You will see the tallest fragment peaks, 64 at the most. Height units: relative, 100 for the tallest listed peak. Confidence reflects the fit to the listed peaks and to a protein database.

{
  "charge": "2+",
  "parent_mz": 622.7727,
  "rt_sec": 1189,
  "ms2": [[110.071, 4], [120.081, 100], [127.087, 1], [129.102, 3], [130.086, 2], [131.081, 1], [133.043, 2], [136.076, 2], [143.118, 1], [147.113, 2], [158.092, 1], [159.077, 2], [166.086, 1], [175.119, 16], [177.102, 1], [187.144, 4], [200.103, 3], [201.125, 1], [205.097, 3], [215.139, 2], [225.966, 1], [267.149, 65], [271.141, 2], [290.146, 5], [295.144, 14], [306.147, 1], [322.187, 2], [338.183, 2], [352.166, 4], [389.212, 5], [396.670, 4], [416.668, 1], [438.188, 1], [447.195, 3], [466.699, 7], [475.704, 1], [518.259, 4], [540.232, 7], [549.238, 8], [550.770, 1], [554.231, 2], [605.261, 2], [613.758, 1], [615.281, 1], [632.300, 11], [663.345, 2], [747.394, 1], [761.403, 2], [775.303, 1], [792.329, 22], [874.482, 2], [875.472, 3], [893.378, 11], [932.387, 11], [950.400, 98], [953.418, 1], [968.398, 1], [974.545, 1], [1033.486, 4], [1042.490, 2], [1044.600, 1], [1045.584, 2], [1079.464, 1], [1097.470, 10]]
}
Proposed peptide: FFGTC(cam)NEVDR [0.99]
Molecular formula: C53H77N15O18S | Theoretical neutral mass: 1243.5292 Da | Precursor mass error: +1.3 ppm | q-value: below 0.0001
Marked peaks: Imm-F at 120.081, internal GT-28 at 131.081, Imm-C(cam) at 133.043, y1-17 at 158.092, internal GT at 159.077, y1 at 175.119, internal FG-28 at 177.102, internal FG at 205.097, a2 at 267.149, y2 at 290.146, b2 at 295.144, internal FGT at 306.147, b3 at 352.166, y3 at 389.212, y6(2+) at 396.670, y7-18(2+) at 438.188, y7(2+) at 447.195, y8-18(2+) at 466.699, y8(2+) at 475.704, y4 at 518.259, y9-18(2+) at 540.232, y9(2+) at 549.238, y5 at 632.300, y6-17 at 775.303, y6 at 792.329, y7 at 893.378, y8-18 at 932.387, y8 at 950.400, y9-18 at 1079.464, y9 at 1097.470

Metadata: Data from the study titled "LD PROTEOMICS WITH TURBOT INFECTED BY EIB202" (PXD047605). Origin (species): Scophthalmus maximus. Sample details: material: liver lipid droplets; time: 48 hours post-injection; treatment: PBS injection (control). The enzyme used for digestion was trypsin. The measurements used Q Exactive HF as the mass spectrometer and HCD for fragmentation.